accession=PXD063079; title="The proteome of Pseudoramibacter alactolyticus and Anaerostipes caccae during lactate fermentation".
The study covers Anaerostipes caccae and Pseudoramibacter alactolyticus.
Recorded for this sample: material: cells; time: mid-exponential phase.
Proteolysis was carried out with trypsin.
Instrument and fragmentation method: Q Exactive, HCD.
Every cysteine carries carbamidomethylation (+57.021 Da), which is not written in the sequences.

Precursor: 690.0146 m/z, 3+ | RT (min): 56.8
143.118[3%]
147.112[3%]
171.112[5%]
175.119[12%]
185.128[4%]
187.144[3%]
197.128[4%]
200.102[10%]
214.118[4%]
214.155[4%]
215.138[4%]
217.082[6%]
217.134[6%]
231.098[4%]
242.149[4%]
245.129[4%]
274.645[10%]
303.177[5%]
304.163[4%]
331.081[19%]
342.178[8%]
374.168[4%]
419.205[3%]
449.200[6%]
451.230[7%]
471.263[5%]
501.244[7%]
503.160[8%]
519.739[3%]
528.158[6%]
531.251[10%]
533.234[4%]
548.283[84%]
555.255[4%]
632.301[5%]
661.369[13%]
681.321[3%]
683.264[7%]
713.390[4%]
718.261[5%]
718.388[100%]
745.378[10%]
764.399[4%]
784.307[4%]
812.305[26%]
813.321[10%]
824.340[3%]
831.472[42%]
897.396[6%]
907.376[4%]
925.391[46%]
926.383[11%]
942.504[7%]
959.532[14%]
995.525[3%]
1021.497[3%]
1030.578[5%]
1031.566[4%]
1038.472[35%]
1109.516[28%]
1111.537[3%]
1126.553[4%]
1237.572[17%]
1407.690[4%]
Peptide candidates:
  TDEEAHELLAQLGLPFER [0.99]
Modified residues: none | Chemical formula: C91H142N24O31 | Calculated monoisotopic mass: 2067.0273 Da | Precursor error: -2.6 ppm | Backbone bonds with an ion: 13 of 17 | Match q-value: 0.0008 | Species: Pseudoramibacter alactolyticus | Precursor neutral mass: 2067.022 Da
Assignments: {"y6": 718.388, "y4": 548.283, "b8": 925.391, "y7": 831.472, "b9": 1038.472, "b10": 1109.516, "b7": 812.305, "b11": 1237.572, "y8": 959.532, "y5": 661.369, "y1": 175.119, "y4++": 274.645, "y4-NH3": 531.251, "internal AQ": 200.102, "y8-NH3": 942.504, "b6": 683.264, "y3": 451.230, "a8": 897.396, "b2": 217.082, "internal PF-CO": 217.134, "y8-H2O++": 471.263, "y9": 1030.578, "internal LG": 171.112, "internal PF": 245.129, "b8-H2O": 907.376, "internal LA": 185.128, "y2": 304.163, "internal PFE": 374.168, "b10++": 555.255, "a7": 784.307, "internal QL-CO": 214.155, "internal QL": 242.149, "b9++": 519.739, "internal LG-CO": 143.118}